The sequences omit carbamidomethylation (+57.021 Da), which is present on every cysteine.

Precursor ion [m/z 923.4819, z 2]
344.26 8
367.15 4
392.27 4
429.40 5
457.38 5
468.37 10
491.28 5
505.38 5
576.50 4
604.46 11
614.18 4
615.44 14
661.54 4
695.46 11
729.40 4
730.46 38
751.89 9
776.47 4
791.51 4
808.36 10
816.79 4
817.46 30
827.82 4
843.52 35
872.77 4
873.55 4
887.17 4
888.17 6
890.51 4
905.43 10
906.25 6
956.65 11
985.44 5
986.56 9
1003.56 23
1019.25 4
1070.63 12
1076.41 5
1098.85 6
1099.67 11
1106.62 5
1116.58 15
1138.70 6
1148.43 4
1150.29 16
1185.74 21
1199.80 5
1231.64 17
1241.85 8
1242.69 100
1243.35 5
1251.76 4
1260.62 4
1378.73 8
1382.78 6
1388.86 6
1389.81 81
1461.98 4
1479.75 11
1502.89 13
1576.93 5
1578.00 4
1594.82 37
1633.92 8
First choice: LVMLFGDNLLDFTDPK[Label:13C(6)15N(2)] 99%
Molecular formula: C79[13C]6H132N16[15N]2O25S
Explained intensity: 77%
Bond coverage: 13 of 15
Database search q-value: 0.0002
Source protein: 5'-nucleotidase, lipoprotein e(P4) family protein (NWMN_0249, A0A0H3K5Z1)
Protein positions: 213-228
Neutral mass: 1844.949 Da
Fragment annotation:
  344.26 b3
  367.15 y3
  429.40 a4
  457.38 b4
  468.37 y4
  576.50 a5
  604.46 b5
  615.44 y5
  661.54 b6
  695.46 y12++
  730.46 y6
  751.89 y13++
  776.47 b7
  817.46 y14++
  843.52 y7
  890.51 b8
  956.65 y8
  986.56 b9-NH3
  1003.56 b9
  1070.63 y9
  1099.67 b10-NH3
  1116.58 b10
  1185.74 y10
  1231.64 b11
  1242.69 y11
  1378.73 b12
  1389.81 y12
  1479.75 b13
  1502.89 y13
  1576.93 b14-H2O
  1578.00 b14-H2O M+1
  1594.82 b14
  1633.92 y14

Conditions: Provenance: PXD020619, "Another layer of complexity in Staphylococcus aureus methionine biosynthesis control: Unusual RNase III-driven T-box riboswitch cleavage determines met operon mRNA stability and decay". Sampled organism(s): Staphylococcus aureus subsp. aureus str. Newman. The sample: strain: Newman; material: cells; medium: chemically defined medium without methionine; treatment: methionine addition after methionine deprivation; dose: 10 mM methionine. Cleavage enzyme: trypsin. Fragments were measured at unit resolution, so match them within 0.5 m/z.